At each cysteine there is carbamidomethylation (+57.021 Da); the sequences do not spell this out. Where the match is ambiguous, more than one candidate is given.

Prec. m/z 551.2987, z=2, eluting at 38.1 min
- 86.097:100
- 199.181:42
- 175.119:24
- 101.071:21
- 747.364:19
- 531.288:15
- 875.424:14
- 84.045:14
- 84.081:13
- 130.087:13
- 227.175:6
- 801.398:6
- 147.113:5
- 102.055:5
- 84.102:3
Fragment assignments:
immonium L/I 86.097
a2 199.181
y1 175.119
immonium Q 101.071
y6 747.364
y4 531.288
y7 875.424
immonium E-H2O 84.045
b2 227.175
immonium E 102.055
Putative peptide: LIQSEIQDR (firm)
PTMs: none; Error: +0.2 ppm; Matched intensity: 86%; Cleavages seen: 4 of 8; Observed mass: 1100.583 Da

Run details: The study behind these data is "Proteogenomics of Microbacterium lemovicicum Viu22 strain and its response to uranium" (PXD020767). The biological material was derived from Microbacterium sp. LEw-1055. Sample details: strain: Viu22. Digestion: trypsin. Spectra from Q Exactive HF.